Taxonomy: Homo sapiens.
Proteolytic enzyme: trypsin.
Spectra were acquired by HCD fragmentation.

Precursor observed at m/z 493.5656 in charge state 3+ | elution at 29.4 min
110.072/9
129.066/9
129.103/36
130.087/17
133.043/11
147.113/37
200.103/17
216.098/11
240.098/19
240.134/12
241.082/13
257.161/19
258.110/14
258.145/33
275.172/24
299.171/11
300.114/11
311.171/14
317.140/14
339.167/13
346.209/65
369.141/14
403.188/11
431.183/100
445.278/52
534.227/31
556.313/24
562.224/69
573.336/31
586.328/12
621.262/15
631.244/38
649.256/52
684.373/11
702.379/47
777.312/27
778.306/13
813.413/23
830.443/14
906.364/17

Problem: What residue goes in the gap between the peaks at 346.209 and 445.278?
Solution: With a residue mass of 99.068, valine (V) matches the gap of 99.069.

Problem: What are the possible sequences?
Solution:
1. C[Carbamidomethyl]RNMSQEQVAQK [0.99]

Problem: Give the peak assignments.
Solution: 129.103 y1-H2O; 130.087 y1-NH3; 133.043 a1; 147.113 y1; 200.103 internal AQ; 216.098 b3++; 240.098 internal QE-H2O; 257.161 y2-H2O; 258.110 internal QE; 258.145 y2-NH3; 275.172 y2; 299.171 internal QVA; 300.114 b2-NH3; 317.140 b2; 346.209 y3; 403.188 a3; 431.183 b3; 445.278 y4; 534.227 a4; 556.313 y5-NH3; 562.224 b4; 573.336 y5; 621.262 a5; 631.244 b5-H2O; 649.256 b5; 684.373 y6-H2O; 702.379 y6; 777.312 b6; 813.413 y7-NH3; 830.443 y7; 906.364 b7